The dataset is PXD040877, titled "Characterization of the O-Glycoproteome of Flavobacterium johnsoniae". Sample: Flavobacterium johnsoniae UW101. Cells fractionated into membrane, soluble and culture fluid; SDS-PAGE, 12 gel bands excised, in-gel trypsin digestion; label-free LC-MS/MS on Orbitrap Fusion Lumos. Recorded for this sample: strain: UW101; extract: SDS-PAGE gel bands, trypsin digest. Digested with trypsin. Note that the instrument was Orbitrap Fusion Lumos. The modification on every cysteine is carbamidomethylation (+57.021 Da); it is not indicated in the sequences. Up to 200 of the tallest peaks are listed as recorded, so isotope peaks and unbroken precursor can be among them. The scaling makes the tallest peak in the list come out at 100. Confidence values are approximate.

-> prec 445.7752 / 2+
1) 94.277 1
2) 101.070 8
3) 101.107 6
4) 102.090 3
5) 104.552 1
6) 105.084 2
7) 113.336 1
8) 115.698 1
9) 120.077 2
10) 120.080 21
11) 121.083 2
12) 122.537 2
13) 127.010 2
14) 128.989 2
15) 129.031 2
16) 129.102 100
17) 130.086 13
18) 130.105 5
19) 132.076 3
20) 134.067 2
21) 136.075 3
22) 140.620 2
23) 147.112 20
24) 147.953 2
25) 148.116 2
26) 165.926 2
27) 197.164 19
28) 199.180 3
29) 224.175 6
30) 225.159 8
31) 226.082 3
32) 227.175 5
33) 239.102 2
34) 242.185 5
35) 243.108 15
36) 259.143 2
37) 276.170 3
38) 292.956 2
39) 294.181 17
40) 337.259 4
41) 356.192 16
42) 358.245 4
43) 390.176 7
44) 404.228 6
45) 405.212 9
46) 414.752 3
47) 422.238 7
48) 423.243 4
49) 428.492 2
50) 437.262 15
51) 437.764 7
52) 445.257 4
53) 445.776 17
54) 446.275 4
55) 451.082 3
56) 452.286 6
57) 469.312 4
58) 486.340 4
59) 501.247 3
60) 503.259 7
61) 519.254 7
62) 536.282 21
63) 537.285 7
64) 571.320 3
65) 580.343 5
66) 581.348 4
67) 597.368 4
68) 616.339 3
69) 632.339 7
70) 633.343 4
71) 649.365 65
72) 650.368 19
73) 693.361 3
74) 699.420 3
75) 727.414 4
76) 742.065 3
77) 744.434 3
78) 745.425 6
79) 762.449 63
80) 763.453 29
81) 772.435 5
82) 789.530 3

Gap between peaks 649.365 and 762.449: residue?
Here the gap is 113.084, a match for leucine or isoleucine (L/I) with its residue mass of 113.084.

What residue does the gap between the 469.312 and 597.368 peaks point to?
Gap: 128.056 | Match: glutamine (Q) | Residue mass: 128.059

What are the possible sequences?
KLLNQFK
How sure: 99%

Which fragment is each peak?
imm(Q) = 101.070; a1 = 101.107; imm(F) = 120.080; imm(F) iso1 = 121.083; y1-H2O = 129.102; y1-NH3 = 130.086; y1-H2O iso1 = 130.105; y1 = 147.112; y1 iso1 = 148.116; int LL-CO = 199.180; b2-H2O = 224.175; b2-NH3 = 225.159; int LL = 227.175; b2 = 242.185; int NQ = 243.108; y2-H2O = 276.170; y2 = 294.181; b3-H2O = 337.259; int LNQ = 356.192; int NQF = 390.176; y3-H2O = 404.228; y3-NH3 = 405.212; y3 = 422.238; y3 iso1 = 423.243; precursor-NH3++ = 437.262; precursor-NH3++ iso1 = 437.764; precursor++ = 445.776; precursor++ iso1 = 446.275; b4-NH3 = 452.286; b4 = 469.312; int LNQF = 503.259; y4-NH3 = 519.254; y4 = 536.282; y4 iso1 = 537.285; b5-NH3 = 580.343; b5-NH3 iso1 = 581.348; b5 = 597.368; y5-NH3 = 632.339; y5-NH3 iso1 = 633.343; y5 = 649.365; y5 iso1 = 650.368; b6-NH3 = 727.414; b6 = 744.434; y6-NH3 = 745.425; y6 = 762.449; y6 iso1 = 763.453

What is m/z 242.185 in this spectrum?
The identity of the m/z 242.185 peak is b2: the first 2 residues (KL), charge 1+.

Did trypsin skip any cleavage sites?
1; cleavage was missed after K1.